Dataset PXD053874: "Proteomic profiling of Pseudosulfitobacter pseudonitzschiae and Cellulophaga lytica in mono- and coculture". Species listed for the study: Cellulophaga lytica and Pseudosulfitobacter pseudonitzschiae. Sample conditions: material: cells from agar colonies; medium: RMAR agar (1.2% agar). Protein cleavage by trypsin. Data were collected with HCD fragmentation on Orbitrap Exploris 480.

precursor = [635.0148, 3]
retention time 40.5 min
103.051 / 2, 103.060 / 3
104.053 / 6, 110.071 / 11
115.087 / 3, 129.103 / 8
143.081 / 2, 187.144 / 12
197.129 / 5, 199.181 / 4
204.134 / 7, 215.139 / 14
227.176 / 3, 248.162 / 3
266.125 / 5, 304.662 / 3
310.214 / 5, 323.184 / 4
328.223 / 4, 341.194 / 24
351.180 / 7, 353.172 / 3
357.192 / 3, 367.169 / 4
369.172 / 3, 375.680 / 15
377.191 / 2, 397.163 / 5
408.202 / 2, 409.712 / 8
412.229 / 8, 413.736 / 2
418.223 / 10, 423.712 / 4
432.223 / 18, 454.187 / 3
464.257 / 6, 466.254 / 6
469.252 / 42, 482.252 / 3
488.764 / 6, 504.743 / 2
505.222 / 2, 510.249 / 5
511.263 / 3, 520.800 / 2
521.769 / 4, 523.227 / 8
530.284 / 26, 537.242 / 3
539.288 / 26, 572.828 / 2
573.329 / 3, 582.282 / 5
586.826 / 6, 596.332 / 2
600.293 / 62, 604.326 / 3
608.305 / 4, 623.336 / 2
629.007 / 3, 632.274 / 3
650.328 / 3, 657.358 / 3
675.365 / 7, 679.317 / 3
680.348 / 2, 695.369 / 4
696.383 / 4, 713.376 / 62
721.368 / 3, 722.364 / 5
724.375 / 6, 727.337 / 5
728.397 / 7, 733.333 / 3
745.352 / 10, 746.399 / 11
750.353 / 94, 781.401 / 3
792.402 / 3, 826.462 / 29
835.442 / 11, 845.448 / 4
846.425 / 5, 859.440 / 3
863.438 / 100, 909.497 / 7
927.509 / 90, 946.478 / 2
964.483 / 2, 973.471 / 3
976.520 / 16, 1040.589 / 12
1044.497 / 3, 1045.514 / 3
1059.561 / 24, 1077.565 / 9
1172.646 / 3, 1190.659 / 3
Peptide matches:
- AAAHGDINLITLLMGAHGK | 99%
PTMs: none; Molecular formula: C83H139N25O24S; Monoisotopic mass: 1902.0146 Da; Share of listed intensity explained: 82%; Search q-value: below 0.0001; Source protein: 2OG-Fe(II) oxygenase (Celly_2923, F0RC76); Location: 191-209; Protein's organism: Cellulophaga lytica; Measured neutral mass: 1902.023 Da
Identified fragments: {"204.134": "y2", "341.194": "y3", "412.229": "y4", "469.252": "y5", "600.293": "y6", "713.376": "y7", "357.192": "y7^2", "826.462": "y8", "413.736": "y8^2", "927.509": "y9", "464.257": "y9^2", "1040.589": "y10", "520.800": "y10^2", "143.081": "b2", "351.180": "b4", "408.202": "b5", "523.227": "b6", "750.353": "b8", "375.680": "b8^2", "863.438": "b9", "432.223": "b9^2", "976.520": "b10", "488.764": "b10^2", "1077.565": "b11", "539.288": "b11^2", "1190.659": "b12", "746.399": "b15^2", "129.103": "y1-H2O", "323.184": "y3-H2O", "909.497": "y9-H2O", "733.333": "b8-NH3", "367.169": "b8-NH3^2", "423.712": "b9-NH3^2", "1059.561": "b11-H2O", "530.284": "b11-H2O^2", "1172.646": "b12-H2O", "586.826": "b12-H2O^2", "115.087": "a2", "835.442": "a9", "629.007": "precursor-H2O^3", "187.144": "int IT-CO", "197.129": "int IT-H2O", "199.181": "int LI-CO", "215.139": "int IT", "227.176": "int LI", "266.125": "int AHG", "310.214": "int LIT-H2O", "328.223": "int LIT", "397.163": "int MGAH", "104.053": "M immonium", "110.071": "H immonium"}